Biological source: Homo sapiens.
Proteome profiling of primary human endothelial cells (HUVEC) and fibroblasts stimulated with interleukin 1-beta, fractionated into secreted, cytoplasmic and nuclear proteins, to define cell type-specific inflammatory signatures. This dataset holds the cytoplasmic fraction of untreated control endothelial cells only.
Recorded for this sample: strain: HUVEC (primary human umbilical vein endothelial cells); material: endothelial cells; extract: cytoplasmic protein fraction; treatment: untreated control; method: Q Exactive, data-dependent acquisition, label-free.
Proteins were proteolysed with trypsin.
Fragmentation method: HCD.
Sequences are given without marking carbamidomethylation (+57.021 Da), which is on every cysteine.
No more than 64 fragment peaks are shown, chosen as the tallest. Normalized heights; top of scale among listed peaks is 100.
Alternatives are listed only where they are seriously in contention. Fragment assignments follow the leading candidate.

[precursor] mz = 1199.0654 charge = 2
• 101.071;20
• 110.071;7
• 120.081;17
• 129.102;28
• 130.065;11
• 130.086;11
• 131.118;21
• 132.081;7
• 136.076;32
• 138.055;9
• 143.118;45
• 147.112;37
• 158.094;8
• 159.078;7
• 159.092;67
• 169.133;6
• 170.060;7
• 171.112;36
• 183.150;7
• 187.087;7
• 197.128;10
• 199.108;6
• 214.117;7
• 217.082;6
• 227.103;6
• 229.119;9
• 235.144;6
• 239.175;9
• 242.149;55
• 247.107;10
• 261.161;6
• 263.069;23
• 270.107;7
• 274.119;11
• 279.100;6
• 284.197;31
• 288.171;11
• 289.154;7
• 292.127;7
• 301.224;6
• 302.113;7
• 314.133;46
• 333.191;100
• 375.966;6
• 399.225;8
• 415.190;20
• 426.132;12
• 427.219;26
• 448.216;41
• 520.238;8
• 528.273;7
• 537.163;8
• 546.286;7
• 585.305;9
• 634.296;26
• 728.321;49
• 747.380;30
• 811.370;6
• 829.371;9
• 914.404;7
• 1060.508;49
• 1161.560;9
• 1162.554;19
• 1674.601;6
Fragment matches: 147.112 (y1+ +K); 333.191 (y2+ +W); 448.216 (y3+ +D); 634.296 (y4+ +W); 747.380 (y5+ +L); 1060.508 (y8+ +PTD); 1161.560 (y9+ +T); 171.112 (b2+ +GI); 284.197 (b3+ +L); 129.102 (y1-H2O+); 130.086 (y1-NH3+); 143.118 (a2+); 199.108 (int(TP)); 214.117 (int(NV)); 217.082 (int(TD)); 229.119 (int(DL)); 242.149 (int(LQ)); 263.069 (int(DM(+15.99))); 274.119 (int(WD-CO)); 292.127 (int(QY)); 302.113 (int(WD)); 314.133 (int(PTD)); 399.225 (int(VTPT)); 426.132 (int(YDM(+15.99))); 427.219 (int(PTDL)); 520.238 (int(LQYD)); 728.321 (int(PTDLWD)); 101.071 (immonium Q); 136.076 (immonium Y); 159.092 (immonium W)
Possible identities:
1. GILQYDM(+15.99)WNVTPTDLWDWK	confident, 99%
Mods: oxidation on M7
Chemical formula: C112H157N25O32S
Theoretical neutral mass: 2396.1147 Da
Mass error: +0.6 ppm
Bond coverage: 9 of 18
Neutral mass: 2396.116 Da
Order not shown by the fragments: G1-I2, Q4-V10, P12-D14